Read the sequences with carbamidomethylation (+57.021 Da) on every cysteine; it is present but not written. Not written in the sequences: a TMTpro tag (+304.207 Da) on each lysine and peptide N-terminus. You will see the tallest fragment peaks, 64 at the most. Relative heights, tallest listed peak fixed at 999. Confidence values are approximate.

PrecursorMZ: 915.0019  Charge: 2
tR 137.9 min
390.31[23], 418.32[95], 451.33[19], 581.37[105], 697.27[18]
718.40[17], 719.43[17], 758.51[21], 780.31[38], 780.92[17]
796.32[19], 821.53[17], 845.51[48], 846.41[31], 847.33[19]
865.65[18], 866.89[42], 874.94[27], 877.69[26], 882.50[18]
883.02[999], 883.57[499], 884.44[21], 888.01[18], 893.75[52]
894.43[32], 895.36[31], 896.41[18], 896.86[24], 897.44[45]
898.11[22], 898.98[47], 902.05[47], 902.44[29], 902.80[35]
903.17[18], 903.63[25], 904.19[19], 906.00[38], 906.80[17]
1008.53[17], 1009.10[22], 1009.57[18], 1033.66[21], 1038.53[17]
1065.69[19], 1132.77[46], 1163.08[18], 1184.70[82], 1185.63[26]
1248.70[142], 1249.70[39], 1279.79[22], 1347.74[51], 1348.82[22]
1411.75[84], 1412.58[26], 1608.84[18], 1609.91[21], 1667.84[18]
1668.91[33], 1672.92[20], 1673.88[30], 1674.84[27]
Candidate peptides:
1. LYPLEIVFGM(+15.99)NGR (good)
Modified residues: oxidation on M10
Monoisotopic mass: 1827.9878 Da
Explained intensity: 19%
Bonds covered: 5 of 12
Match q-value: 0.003
Neutral mass: 1827.989 Da
Stretches of unproven order: P3-I6, G9-R13
Explained peaks:
390.31: a1+
418.32: b1+
581.37: b2+
902.44: b5-H2O+
906.00: p-H2O++
1033.66: b6+
1132.77: b7+
1248.70: y11+
1249.70: y11+ isotope
1279.79: b8+
1411.75: y12+
1412.58: y12+ isotope

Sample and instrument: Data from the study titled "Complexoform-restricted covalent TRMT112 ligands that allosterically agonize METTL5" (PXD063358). The sample derives from Homo sapiens. Conditions of this sample: strain: Ramos; material: cells; extract: streptavidin enrichment of probe-labelled proteins (protein-directed ABPP); method: TMT multiplex, MS3, Orbitrap; multiplexed conditions: DMSO or competitors FWG-1A, FWG-1B, FWG-2A, FWG-2B (50 µM, 3 h) followed by alkyne probes FWG-3A, FWG-3B, FWG-4A, FWG-4B (10 µM, 1 h); fraction: 01. Digestion: trypsin. Acquired with CID fragmentation. Fragment masses are of low resolution, good to about 0.5 m/z.